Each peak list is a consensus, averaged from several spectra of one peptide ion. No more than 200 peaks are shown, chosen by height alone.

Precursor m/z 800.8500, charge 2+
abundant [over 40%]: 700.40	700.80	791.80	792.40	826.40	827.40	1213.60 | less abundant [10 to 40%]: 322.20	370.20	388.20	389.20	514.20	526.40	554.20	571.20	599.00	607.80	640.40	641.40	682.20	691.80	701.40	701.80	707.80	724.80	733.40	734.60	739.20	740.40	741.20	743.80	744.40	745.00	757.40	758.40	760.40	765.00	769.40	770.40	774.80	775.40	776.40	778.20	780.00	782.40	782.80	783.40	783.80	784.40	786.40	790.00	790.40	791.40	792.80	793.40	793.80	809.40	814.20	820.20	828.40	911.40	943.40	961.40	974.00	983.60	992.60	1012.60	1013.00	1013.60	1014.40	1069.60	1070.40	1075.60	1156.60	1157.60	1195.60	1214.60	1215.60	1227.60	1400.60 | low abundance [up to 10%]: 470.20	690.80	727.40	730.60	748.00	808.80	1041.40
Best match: NSWGSGWGENGFFR
Est. probability: 99%
Competing matches: none found
Modifications: none
Fragment assignments:
- 322.20: y2
- 370.20: b3-H2O
- 388.20: b3
- 514.20: b5-H2O
- 526.40: y4
- 571.20: b6-H2O
- 640.40: y5
- 641.40: y5 13C
- 700.40: y12^2+
- 757.40: b7-H2O
- 769.40: y6
- 775.40: b7
- 791.80: precursor-H2O^2+
- 809.40: y7-NH3
- 826.40: y7
- 827.40: y7 13C
- 943.40: b9-H2O
- 961.40: b9
- 1012.60: y8
- 1069.60: y9
- 1070.40: y9 13C
- 1075.60: b10
- 1156.60: y10
- 1157.60: y10 13C
- 1195.60: y11-H2O
- 1213.60: y11
- 1214.60: y11 13C

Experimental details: Sampled organism(s): Danio rerio. Ions fragmented via CID. Low-resolution MS/MS; allow 0.5 m/z on fragment masses.